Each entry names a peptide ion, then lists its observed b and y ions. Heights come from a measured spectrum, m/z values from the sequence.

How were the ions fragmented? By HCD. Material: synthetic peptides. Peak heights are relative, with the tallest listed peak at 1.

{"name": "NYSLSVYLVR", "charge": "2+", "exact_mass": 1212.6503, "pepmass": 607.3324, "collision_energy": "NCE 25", "masses": [175.119, 274.187, 278.114, 365.146, 387.271, 468.779, 478.230, 550.335, 565.262, 649.403, 664.330, 736.435, 849.519, 936.551, 1099.615], "heights": [0.08, 0.05, 0.44, 0.12, 0.04, 0.01, 0.01, 0.21, 0.01, 0.15, 0.01, 0.59, 0.34, 1.00, 0.02], "annotation": ["y1", "y2", "b2", "b3", "y3", "y8^2", "b4", "y4", "b5", "y5", "b6", "y6", "y7", "y8", "y9"]}

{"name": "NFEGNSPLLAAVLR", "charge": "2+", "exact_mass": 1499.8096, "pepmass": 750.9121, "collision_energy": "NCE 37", "masses": [175.119, 262.119, 288.203, 387.271, 391.161, 426.787, 448.183, 458.309, 529.346, 642.430, 649.258, 755.514, 852.567, 939.599, 1053.641, 1110.663, 1239.706], "heights": [0.23, 0.29, 0.13, 0.09, 0.19, 0.02, 0.03, 0.16, 0.31, 0.24, 0.02, 0.10, 1.00, 0.38, 0.18, 0.69, 0.42], "annotation": ["y1", "b2", "y2", "y3", "b3", "y8^2", "b4", "y4", "y5", "y6", "b6", "y7", "y8", "y9", "y10", "y11", "y12"]}

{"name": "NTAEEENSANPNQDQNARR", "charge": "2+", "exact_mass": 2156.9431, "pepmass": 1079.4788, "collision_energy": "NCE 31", "masses": [175.119, 216.098, 545.220, 606.795, 644.359, 742.851, 807.372, 871.894, 946.375, 971.934, 1060.418, 1212.583, 1514.599], "heights": [0.44, 0.14, 0.13, 0.15, 1.00, 0.52, 0.36, 0.54, 0.18, 0.17, 0.22, 0.15, 0.17], "annotation": ["y1", "b2", "b5", "y10^2", "y5", "y13^2", "y14^2", "y15^2", "b9", "y17^2", "b10", "y10", "b14"]}

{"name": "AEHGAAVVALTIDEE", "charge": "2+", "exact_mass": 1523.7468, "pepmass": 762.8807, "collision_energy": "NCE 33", "masses": [148.060, 277.103, 338.146, 368.193, 392.130, 395.167, 403.711, 460.253, 466.204, 510.777, 537.242, 606.262, 636.310, 689.354, 735.378, 806.416, 919.500, 1020.547, 1248.658], "heights": [0.44, 0.13, 0.09, 0.14, 0.21, 0.09, 0.31, 0.09, 0.19, 0.21, 0.50, 0.04, 0.84, 0.04, 0.89, 1.00, 0.50, 0.21, 0.06], "annotation": ["y1", "y2", "b3", "b8^2", "y3", "b4", "b9^2", "b10^2", "b5", "b11^2", "b6", "y5", "b7", "b14^2", "b8", "b9", "b10", "b11", "b13"]}

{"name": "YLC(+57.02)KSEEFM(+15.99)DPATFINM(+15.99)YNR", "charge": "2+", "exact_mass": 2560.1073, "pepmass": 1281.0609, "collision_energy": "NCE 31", "masses": [175.119, 277.155, 289.162, 437.185, 452.225, 565.280, 599.261, 652.312, 713.304, 781.355, 826.388, 910.398, 973.456, 1057.466, 1062.972, 1074.504, 1145.541, 1204.501, 1242.594, 1319.528, 1357.620, 1504.656, 1651.724], "heights": [0.15, 0.16, 0.09, 0.33, 0.13, 0.08, 0.05, 0.19, 0.23, 0.20, 0.09, 0.20, 0.20, 0.15, 0.05, 0.13, 0.06, 0.04, 1.00, 0.33, 0.14, 0.07, 0.05], "annotation": ["y1", "b2", "y2", "b3", "y3", "b4", "y4", "b5", "y5", "b6", "y6", "b7", "y7", "b8", "y17^2", "y8", "y9", "b9", "y10", "b10", "y11", "y12", "y13"]}

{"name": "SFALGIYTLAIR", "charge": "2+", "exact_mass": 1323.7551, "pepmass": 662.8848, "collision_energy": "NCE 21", "masses": [175.119, 235.108, 288.203, 306.145, 359.240, 368.721, 419.229, 472.324, 476.250, 510.316, 545.835, 573.372, 589.334, 619.369, 736.435, 752.398, 849.519, 853.445, 906.541, 966.529, 1019.625, 1037.567, 1090.662, 1150.651], "heights": [0.06, 0.27, 0.06, 0.67, 0.11, 0.01, 0.23, 0.07, 0.14, 0.06, 0.13, 0.16, 0.19, 0.02, 0.67, 0.03, 0.21, 0.02, 1.00, 0.03, 0.28, 0.03, 0.23, 0.02], "annotation": ["y1", "b2", "y2", "b3", "y3", "y6^2", "b4", "y4", "b5", "y9^2", "y10^2", "y5", "b6", "y11^2", "y6", "b7", "y7", "b8", "y8", "b9", "y9", "b10", "y10", "b11"]}

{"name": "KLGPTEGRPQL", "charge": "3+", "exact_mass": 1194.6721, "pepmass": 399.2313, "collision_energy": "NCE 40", "masses": [132.102, 242.186, 299.208, 357.213, 570.336, 699.378], "heights": [0.90, 0.28, 0.91, 0.78, 1.00, 0.33], "annotation": ["y1", "b2", "b3", "y3", "y5", "y6"]}

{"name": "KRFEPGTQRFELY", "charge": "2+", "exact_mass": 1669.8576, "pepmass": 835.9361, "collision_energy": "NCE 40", "masses": [182.081, 285.203, 295.165, 408.722, 432.272, 472.751, 550.802, 561.314, 624.336, 658.367, 688.857, 715.389, 727.377, 745.399, 771.889, 855.436, 944.495, 956.484, 1013.505, 1110.558, 1239.600, 1386.669], "heights": [0.28, 0.51, 0.14, 0.09, 0.12, 0.06, 0.28, 0.90, 0.07, 0.07, 0.30, 0.15, 0.11, 0.06, 0.09, 0.05, 0.11, 0.04, 0.11, 1.00, 0.10, 0.12], "annotation": ["y1", "b2", "y2", "b7^2", "b3", "b8^2", "b9^2", "b4", "b10^2", "b5", "b11^2", "b6", "y5", "b12^2", "y12^2", "y6", "b8", "y7", "y8", "y9", "y10", "y11"]}

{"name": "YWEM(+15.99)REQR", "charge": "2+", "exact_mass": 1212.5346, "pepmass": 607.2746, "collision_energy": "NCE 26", "masses": [175.119, 303.178, 350.150, 368.182, 432.220, 432.703, 525.743, 911.372, 1039.430], "heights": [0.21, 1.00, 0.14, 0.45, 0.05, 0.04, 0.04, 0.66, 0.17], "annotation": ["y1", "y2", "b2", "y5^2", "y3", "y6^2", "y7^2", "b6", "b7"]}

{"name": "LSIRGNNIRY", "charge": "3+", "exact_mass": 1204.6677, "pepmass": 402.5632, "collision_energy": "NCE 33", "masses": [182.081, 201.123, 338.182, 446.741, 451.266, 503.283, 546.799, 565.309, 736.374, 755.416], "heights": [0.02, 0.03, 0.02, 0.03, 0.01, 0.20, 1.00, 0.01, 0.09, 0.03], "annotation": ["y1", "b2", "y2", "y7^2", "y3", "y8^2", "y9^2", "y4", "y6", "b7"]}

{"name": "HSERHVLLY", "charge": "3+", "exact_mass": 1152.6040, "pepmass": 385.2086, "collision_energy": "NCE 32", "masses": [182.081, 225.098, 295.165, 324.154, 373.688, 430.230, 486.772, 510.242, 647.301, 746.369, 859.453], "heights": [0.47, 0.05, 0.09, 0.62, 1.00, 0.53, 0.02, 0.14, 0.44, 0.16, 0.08], "annotation": ["y1", "b2", "y2", "b5^2", "b6^2", "b7^2", "b8^2", "b4", "b5", "b6", "b7"]}

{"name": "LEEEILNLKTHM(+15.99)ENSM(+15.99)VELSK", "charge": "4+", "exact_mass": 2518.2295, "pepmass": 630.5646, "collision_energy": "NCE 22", "masses": [147.113, 234.145, 243.134, 347.229, 372.177, 405.207, 476.271, 501.219, 532.936, 570.950, 598.290, 614.303, 635.985, 660.862, 673.680, 716.694, 722.375, 727.387, 759.708, 802.722, 809.407, 839.911, 896.932, 953.474, 1010.016], "heights": [0.01, 0.02, 0.44, 0.01, 0.04, 0.01, 0.01, 0.02, 0.01, 0.01, 0.02, 0.04, 0.04, 0.05, 0.07, 0.16, 0.01, 0.01, 1.00, 0.34, 0.02, 0.03, 0.04, 0.02, 0.01], "annotation": ["y1", "y2", "b2", "y3", "b3", "y7^2", "y4", "b4", "b13^3", "b14^3", "y15^3", "b5", "y16^3", "b11^2", "y17^3", "y18^3", "y6", "b6", "y19^3", "y20^3", "y7", "y14^2", "y15^2", "y16^2", "y17^2"]}

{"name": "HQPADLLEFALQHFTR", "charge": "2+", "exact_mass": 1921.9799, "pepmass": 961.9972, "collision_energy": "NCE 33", "masses": [175.119, 266.125, 560.294, 662.326, 688.353, 801.437, 829.438, 872.474, 1148.585, 1261.669, 1374.753, 1657.870], "heights": [0.07, 1.00, 0.07, 0.05, 0.06, 0.05, 0.12, 0.07, 0.07, 0.08, 0.10, 0.76], "annotation": ["y1", "b2", "y4", "b6", "y5", "y6", "y14^2", "y7", "y9", "y10", "y11", "y14"]}